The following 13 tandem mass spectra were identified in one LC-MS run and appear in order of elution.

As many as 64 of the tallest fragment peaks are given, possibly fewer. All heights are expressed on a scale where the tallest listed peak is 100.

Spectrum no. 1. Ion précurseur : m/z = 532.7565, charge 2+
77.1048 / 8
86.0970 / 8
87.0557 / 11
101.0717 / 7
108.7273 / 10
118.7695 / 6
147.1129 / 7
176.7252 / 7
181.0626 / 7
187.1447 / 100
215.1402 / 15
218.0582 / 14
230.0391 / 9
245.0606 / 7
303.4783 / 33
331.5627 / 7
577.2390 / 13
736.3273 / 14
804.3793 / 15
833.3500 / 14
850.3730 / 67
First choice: TINSNQC[+58.0055]VK
Confidence: 0.90
Runners-up: none
Protein match: Large ribosomal subunit protein uL6 (RpL9, P50882) | Location: 3-11
Fragment annotation: y1 147.1129 | y6 736.3273 | y7 850.3730 | b2 215.1402 | y7-NH3 833.3500 | a2 187.1447 | Imm-L/I 86.0970 | Imm-N 87.0557 | Imm-Q 101.0717

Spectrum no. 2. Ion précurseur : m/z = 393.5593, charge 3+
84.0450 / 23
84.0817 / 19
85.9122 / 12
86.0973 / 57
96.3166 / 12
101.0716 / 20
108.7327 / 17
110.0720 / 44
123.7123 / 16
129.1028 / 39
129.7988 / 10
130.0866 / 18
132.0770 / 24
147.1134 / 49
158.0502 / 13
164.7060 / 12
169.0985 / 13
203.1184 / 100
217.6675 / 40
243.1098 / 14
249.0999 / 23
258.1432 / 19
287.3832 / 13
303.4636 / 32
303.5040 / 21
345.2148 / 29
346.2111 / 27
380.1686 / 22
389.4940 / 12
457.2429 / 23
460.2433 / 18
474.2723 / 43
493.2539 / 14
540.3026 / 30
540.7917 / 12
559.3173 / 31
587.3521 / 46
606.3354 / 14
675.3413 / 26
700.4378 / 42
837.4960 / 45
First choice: VNQHLLQAQK
Confidence: 0.99
Runners-up: none
Molecular formula: C51H87N17O15 | Error: -0.6 ppm | Share of listed intensity explained: 54%
Fragment annotation: y1 147.1134 | y3 346.2111 | y4 474.2723 | y5 587.3521 | y6 700.4378 | y7 837.4960 | y9++ 540.3026 | y1-H2O 129.1028 | y1-NH3 130.0866 | y2-NH3 258.1432 | y4-NH3 457.2429 | internal NQ 243.1098 | internal NQH 380.1686 | internal NQHL 493.2539 | Imm-Q-NH3 84.0450 | Imm-K-NH3 84.0817 | Imm-L/I 86.0973 | Imm-Q 101.0716 | Imm-H 110.0720

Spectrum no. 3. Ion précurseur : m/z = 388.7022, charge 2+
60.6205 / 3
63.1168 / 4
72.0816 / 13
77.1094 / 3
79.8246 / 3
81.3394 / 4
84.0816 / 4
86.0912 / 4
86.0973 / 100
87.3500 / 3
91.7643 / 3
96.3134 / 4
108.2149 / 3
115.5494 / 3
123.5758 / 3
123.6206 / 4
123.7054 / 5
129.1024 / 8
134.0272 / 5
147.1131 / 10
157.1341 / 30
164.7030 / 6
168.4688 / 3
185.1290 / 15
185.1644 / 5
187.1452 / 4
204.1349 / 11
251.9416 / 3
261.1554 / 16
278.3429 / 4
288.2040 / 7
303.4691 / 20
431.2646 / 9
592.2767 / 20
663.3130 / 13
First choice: LAC[+58.0055]GLGGK
Confidence: 0.90
Runners-up: none
Protein match: FI07923p (Karybeta3, Q9VN44) | Location: 347-354
Fragment annotation: y1 147.1131 | y2 204.1349 | y3 261.1554 | y5 431.2646 | y6 592.2767 | y7 663.3130 | b2 185.1290 | y1-H2O 129.1024 | a2 157.1341 | Imm-K-NH3 84.0816 | Imm-L/I 86.0973

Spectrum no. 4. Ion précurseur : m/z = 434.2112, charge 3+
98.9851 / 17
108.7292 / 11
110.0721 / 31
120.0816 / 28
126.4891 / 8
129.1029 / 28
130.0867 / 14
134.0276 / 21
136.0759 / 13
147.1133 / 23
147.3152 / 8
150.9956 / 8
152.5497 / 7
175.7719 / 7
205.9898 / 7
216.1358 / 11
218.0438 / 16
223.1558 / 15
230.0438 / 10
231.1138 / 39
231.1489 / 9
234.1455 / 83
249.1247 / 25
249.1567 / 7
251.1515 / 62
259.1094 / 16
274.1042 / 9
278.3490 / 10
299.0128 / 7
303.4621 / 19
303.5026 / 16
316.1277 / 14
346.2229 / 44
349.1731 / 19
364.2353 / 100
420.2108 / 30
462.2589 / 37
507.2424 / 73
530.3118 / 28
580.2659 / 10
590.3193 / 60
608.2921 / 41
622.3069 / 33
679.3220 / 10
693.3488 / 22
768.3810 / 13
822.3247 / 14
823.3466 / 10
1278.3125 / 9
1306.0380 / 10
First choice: HLIPC[+58.0055]ATSGESK
Confidence: 0.90
Runners-up: none
Fragment annotation: y1 147.1133 | y2 234.1455 | y4 420.2108 | y5 507.2424 | y6 608.2921 | y7 679.3220 | b2 251.1515 | b3 364.2353 | b4++ 231.1489 | b5 622.3069 | b6 693.3488 | y1-H2O 129.1029 | y1-NH3 130.0867 | y2-H2O 216.1358 | y8-H2O 822.3247 | b3-H2O 346.2229 | a2 223.1558 | internal SGE 274.1042 | Imm-H 110.0721

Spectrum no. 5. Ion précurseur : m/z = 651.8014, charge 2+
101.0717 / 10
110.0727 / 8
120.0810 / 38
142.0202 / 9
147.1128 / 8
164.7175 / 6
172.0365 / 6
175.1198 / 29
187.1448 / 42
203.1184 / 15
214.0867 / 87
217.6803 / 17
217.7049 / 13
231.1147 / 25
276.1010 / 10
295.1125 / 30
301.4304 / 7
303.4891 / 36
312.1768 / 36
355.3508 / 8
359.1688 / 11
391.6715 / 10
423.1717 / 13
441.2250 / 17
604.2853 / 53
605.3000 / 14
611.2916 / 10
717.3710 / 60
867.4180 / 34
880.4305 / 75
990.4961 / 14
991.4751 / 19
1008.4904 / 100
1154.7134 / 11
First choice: FM(ox)QYIYEHR
Confidence: 0.99
Runners-up: none
Molecular formula: C60H83N15O16S | Error: +1.5 ppm | Share of listed intensity explained: 59% | Protein match: Queuine tRNA-ribosyltransferase accessory subunit 2 (CG3434, Q9VSZ6) | Location: 172-180
Fragment annotation: y1 175.1198 | y2 312.1768 | y3 441.2250 | y4 604.2853 | y5 717.3710 | y6 880.4305 | y7 1008.4904 | b2 295.1125 | b3 423.1717 | y7-NH3 991.4751 | b2-CH4SO 231.1147 | internal M(ox)Q 276.1010 | Imm-Q 101.0717 | Imm-H 110.0727 | Imm-F 120.0810

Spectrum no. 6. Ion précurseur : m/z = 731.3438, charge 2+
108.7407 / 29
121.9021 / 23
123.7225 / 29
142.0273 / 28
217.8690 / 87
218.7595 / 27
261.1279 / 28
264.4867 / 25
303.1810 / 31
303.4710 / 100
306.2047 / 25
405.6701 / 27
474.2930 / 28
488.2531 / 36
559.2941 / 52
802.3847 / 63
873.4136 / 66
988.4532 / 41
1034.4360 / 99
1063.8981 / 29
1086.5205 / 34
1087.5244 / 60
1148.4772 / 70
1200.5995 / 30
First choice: LSLNC[+58.0055]ANEAANQR
Confidence: 0.90
Runners-up: none
Fragment annotation: y2 303.1810 | y4 488.2531 | y5 559.2941 | y7 802.3847 | y8 873.4136 | y9 1034.4360 | y10 1148.4772

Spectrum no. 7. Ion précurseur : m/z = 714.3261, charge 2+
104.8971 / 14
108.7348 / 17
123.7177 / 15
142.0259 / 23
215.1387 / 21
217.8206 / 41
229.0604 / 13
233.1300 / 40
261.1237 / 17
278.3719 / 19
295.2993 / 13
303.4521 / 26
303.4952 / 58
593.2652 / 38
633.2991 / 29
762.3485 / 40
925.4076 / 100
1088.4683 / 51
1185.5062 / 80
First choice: ELPYYEEANGSR
Confidence: 0.90
Runners-up: none
Molecular formula: C62H90N16O23 | Error: +0.8 ppm | Share of listed intensity explained: 51% | Protein match: FI01423p (GstE3, A1ZB68) | Location: 193-204
Fragment annotation: y6 633.2991 | y7 762.3485 | y8 925.4076 | y9 1088.4683 | y10++ 593.2652 | a2 215.1387 | internal PY-CO 233.1300 | internal PY 261.1237

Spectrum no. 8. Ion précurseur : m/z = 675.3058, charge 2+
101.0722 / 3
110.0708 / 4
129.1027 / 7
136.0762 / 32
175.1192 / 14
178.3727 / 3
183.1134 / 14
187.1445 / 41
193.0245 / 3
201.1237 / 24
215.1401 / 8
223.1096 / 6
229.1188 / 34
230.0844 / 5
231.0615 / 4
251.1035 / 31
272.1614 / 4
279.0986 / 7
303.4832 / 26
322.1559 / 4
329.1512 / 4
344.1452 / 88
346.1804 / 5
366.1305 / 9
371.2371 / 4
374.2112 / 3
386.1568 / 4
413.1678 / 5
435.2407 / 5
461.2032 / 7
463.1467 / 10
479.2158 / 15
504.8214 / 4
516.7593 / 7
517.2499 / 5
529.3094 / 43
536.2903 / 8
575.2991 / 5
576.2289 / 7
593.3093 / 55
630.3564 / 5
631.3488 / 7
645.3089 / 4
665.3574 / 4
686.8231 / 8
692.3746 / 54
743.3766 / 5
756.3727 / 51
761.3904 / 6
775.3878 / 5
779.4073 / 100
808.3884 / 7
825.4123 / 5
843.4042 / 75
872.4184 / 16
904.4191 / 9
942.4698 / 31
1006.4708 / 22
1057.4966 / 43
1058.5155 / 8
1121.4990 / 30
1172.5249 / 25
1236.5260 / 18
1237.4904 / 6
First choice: LDDYSYGTLM(ox)R
Confidence: 0.99
Runners-up: none
Molecular formula: C58H88N14O21S | Error: +0.1 ppm | Share of listed intensity explained: 79% | Protein match: RE39629p (Dmel\CG7519, Q9VP29) | Location: 99-109
Fragment annotation: y1 175.1192 | y2 322.1559 | y3 435.2407 | y4 536.2903 | y5 593.3093 | y6 756.3727 | y7 843.4042 | y8 1006.4708 | y9 1121.4990 | y10 1236.5260 | b2 229.1188 | b3 344.1452 | y5-CH4SO 529.3094 | y5-H2O 575.2991 | y6-CH4SO 692.3746 | y7-CH4SO 779.4073 | y8-CH4SO 942.4698 | y9-CH4SO 1057.4966 | y10-CH4SO 1172.5249 | b5-H2O 576.2289 | a2 201.1237 | internal TL-CO 187.1445 | internal TL 215.1401 | internal YS-CO 223.1096 | internal DD 231.0615 | internal YS 251.1035 | internal GTL 272.1614 | internal DY 279.0986 | internal DYS 366.1305 | Imm-Y 136.0762

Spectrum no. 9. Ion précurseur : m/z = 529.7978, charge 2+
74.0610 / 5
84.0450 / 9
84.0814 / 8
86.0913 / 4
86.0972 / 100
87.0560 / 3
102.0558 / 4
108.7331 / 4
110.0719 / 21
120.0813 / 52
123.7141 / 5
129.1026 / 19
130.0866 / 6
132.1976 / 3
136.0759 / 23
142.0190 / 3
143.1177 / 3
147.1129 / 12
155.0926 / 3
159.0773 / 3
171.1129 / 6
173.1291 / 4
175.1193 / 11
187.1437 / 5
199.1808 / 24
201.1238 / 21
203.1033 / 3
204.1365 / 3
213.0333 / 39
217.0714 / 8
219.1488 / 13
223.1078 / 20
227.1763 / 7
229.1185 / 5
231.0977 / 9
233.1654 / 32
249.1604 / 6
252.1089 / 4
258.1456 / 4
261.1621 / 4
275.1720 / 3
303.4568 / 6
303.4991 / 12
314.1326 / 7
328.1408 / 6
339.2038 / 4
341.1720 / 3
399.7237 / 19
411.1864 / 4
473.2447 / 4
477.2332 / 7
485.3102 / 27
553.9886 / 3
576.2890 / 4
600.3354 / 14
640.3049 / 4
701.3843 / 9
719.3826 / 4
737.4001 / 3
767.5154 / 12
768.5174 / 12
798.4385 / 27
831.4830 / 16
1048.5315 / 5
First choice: LFPTDPLQK
Confidence: 0.99
Runners-up: none
Molecular formula: C50H79N11O14 | Error: +0.2 ppm | Share of listed intensity explained: 49% | Protein match: IP16242p (Q29QZ8) | Location: 119-127
Fragment annotation: y1 147.1129 | y2 275.1720 | y4 485.3102 | y5 600.3354 | y6 701.3843 | y7 798.4385 | y7++ 399.7237 | b2 261.1621 | y1-H2O 129.1026 | y1-NH3 130.0866 | y2-NH3 258.1456 | a2 233.1654 | internal PLQ 339.2038 | internal PTDP 411.1864 | Imm-T 74.0610 | Imm-Q-NH3 84.0450 | Imm-K-NH3 84.0814 | Imm-L/I 86.0972 | Imm-F 120.0813

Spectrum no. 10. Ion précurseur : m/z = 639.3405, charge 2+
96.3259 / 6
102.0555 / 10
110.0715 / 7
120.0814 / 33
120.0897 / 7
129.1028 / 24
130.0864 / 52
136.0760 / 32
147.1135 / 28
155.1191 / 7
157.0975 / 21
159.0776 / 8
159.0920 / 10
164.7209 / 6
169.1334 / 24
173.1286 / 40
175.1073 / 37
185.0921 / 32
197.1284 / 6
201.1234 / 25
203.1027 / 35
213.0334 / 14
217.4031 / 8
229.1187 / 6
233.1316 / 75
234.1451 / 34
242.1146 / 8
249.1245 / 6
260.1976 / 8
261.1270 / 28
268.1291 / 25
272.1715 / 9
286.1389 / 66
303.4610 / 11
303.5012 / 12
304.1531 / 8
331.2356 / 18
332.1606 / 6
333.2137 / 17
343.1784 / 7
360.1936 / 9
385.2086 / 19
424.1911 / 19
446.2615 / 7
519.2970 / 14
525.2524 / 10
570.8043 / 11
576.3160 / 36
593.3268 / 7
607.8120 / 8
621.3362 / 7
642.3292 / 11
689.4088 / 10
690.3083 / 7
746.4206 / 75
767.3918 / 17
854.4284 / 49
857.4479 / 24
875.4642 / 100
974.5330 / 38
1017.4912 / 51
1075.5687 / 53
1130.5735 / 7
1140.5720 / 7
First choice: TTTVEGLGWVSK
Confidence: 0.99
Runners-up: none
Molecular formula: C57H92N14O19 | Error: +0.1 ppm | Share of listed intensity explained: 52% | Protein match: Putative hydroxypyruvate isomerase (Gip, P36951) | Location: 248-259
Fragment annotation: y1 147.1135 | y2 234.1451 | y3 333.2137 | y4 519.2970 | y5 576.3160 | y7 746.4206 | y8 875.4642 | y9 974.5330 | b2 203.1027 | b3 304.1531 | y1-H2O 129.1028 | y1-NH3 130.0864 | y8-H2O 857.4479 | b2-H2O 185.0921 | b3-H2O 286.1389 | b4-H2O 385.2086 | a2 175.1073 | internal TV-CO 173.1286 | internal TV 201.1234 | internal VE 229.1187 | internal GWV 343.1784 | Imm-E 102.0555 | Imm-W 159.0920
Further peaks fit a co-eluting peptide: M(ox)LYSSSFDALK (2+, m/z 639.31): y2 260.1976 | b2 261.1270 | y3 331.2356 | b3 424.1911 | y4 446.2615 | y5 593.3268 | y7 767.3918 | y8 854.4284 | y9 1017.4912 | y10 1130.5735

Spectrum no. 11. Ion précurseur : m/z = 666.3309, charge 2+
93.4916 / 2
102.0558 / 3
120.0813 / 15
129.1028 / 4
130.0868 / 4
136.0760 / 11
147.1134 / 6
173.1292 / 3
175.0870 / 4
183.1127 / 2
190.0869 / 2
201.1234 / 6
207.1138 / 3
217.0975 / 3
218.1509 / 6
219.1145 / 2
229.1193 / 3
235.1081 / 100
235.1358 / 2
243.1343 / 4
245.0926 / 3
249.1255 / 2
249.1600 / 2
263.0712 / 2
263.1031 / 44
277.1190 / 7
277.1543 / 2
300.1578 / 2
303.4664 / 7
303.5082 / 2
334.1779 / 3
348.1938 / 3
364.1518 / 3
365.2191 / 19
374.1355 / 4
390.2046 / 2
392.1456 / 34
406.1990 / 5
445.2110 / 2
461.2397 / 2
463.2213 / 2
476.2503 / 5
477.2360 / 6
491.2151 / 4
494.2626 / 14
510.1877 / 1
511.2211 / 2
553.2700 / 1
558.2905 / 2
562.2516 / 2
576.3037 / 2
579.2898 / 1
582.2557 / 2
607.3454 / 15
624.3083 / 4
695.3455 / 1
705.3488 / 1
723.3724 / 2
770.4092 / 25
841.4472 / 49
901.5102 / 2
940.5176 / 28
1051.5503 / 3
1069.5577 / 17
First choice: DFEVAYIEFAK
Confidence: 0.99
Runners-up: none
Molecular formula: C64H90N12O19 | Error: +2.0 ppm | Share of listed intensity explained: 90% | Protein match: La protein homolog (La, P40796) | Location: 289-299
Fragment annotation: y1 147.1134 | y2 218.1509 | y3 365.2191 | y4 494.2626 | y5 607.3454 | y6 770.4092 | y7 841.4472 | y8 940.5176 | y9 1069.5577 | b2 263.1031 | b3 392.1456 | b4 491.2151 | b5 562.2516 | y1-H2O 129.1028 | y1-NH3 130.0868 | y2-NH3 201.1234 | y3-NH3 348.1938 | y4-H2O 476.2503 | y4-NH3 477.2360 | y9-H2O 1051.5503 | b2-H2O 245.0926 | b3-H2O 374.1355 | a2 235.1081 | a3 364.1518 | a4 463.2213 | internal FA 219.1145 | internal EV 229.1193 | internal IE 243.1343 | internal FE-CO 249.1255 | internal YI-CO 249.1600 | internal FE 277.1190 | internal YI 277.1543 | internal EVA 300.1578 | internal VAY 334.1779 | internal IEF 390.2046 | internal YIE 406.1990 | internal IEFA 461.2397 | internal YIEF 553.2700 | Imm-E 102.0558 | Imm-F 120.0813 | Imm-Y 136.0760

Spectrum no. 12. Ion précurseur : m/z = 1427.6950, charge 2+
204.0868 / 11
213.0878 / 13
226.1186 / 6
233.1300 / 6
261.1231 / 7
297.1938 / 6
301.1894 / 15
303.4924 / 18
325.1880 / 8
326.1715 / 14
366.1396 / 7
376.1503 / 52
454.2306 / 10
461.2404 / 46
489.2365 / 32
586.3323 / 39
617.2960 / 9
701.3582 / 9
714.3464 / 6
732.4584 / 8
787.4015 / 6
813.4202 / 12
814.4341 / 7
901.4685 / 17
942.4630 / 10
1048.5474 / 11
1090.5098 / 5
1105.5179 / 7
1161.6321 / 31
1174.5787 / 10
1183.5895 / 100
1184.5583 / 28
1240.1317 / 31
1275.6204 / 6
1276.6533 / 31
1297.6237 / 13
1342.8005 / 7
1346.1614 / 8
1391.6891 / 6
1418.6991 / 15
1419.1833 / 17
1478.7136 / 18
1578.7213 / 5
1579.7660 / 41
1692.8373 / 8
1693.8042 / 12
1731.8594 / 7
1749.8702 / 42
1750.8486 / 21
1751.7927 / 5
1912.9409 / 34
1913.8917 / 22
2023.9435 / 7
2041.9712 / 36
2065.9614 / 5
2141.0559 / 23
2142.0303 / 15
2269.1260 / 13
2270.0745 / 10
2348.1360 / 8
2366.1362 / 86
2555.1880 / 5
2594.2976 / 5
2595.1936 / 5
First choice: YPDIPGAVEYGITSDDLFSLDREPGK
Confidence: 0.99
Runners-up: none
Molecular formula: C128H192N30O44 | Error: +1.6 ppm | Share of listed intensity explained: 83% | Protein match: Thioredoxin reductase 1, mitochondrial (Trxr1, P91938) | Location: 269-294
Fragment annotation: y3 301.1894 | y5 586.3323 | y6 701.3582 | y7 814.4341 | y8 901.4685 | y9 1048.5474 | y10 1161.6321 | y11 1276.6533 | y12 1391.6891 | y13 1478.7136 | y14 1579.7660 | y15 1692.8373 | y16 1749.8702 | y17 1912.9409 | y18 2041.9712 | y19 2141.0559 | y21 2269.1260 | y22 2366.1362 | y22++ 1183.5895 | y23++ 1240.1317 | y24 2594.2976 | y24++ 1297.6237 | y25++ 1346.1614 | b2 261.1231 | b3 376.1503 | b4 489.2365 | b7 714.3464 | b8 813.4202 | b9 942.4630 | b10 1105.5179 | b12 1275.6204 | b15 1578.7213 | y16-H2O 1731.8594 | y18-H2O 2023.9435 | y22-H2O 2348.1360 | y22-H2O++ 1174.5787 | a2 233.1300 | a4 461.2404 | precursor-H2O++ 1418.6991 | precursor-NH3++ 1419.1833 | internal PD 213.0878 | internal PGA 226.1186 | internal PGAV 325.1880 | internal PDI 326.1715 | internal PGAVE 454.2306 | internal PGAVEY 617.2960

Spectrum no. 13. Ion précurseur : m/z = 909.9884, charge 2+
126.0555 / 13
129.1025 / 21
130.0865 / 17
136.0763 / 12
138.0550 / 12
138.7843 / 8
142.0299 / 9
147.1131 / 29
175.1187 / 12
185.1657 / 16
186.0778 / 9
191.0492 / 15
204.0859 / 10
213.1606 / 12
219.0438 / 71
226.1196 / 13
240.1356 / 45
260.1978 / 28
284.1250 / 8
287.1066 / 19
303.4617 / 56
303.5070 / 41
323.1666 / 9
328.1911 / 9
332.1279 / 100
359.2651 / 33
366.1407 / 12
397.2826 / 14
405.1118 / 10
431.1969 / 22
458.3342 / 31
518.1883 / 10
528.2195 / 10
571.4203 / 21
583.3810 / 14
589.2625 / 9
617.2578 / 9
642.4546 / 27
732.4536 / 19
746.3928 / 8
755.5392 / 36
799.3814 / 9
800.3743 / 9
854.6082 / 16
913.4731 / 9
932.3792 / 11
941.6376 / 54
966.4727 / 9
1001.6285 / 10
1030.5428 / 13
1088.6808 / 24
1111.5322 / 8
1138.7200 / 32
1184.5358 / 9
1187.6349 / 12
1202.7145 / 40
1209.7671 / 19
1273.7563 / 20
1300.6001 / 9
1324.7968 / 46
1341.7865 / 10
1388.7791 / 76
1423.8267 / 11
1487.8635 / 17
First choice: GC[+58.0055]IVDANM[+15.9949]SVLALVVLK
Confidence: 0.90
Runners-up: none
Fragment annotation: y1 147.1131 | y2 260.1978 | y3 359.2651 | y4 458.3342 | y5 571.4203 | y6 642.4546 | y7 755.5392 | y8 854.6082 | y9 941.6376 | y10 1088.6808 | y11 1202.7145 | y12 1273.7563 | y13 1388.7791 | y14 1487.8635 | b2 219.0438 | b3 332.1279 | b4 431.1969 | b6 617.2578 | y1-H2O 129.1025 | y1-NH3 130.0865 | y11-CH4SO 1138.7200 | b5-H2O 528.2195 | a2 191.0492 | a6 589.2625 | internal IV-CO 185.1657 | internal IV 213.1606 | internal VLAL 397.2826

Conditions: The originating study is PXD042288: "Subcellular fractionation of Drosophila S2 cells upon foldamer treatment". Organism of origin: Drosophila melanogaster. Sample details: material: cultured cells; medium: Schneider's Drosophila medium; time: 48 h. The digesting enzyme was trypsin. Acquired on Q Exactive HF with HCD.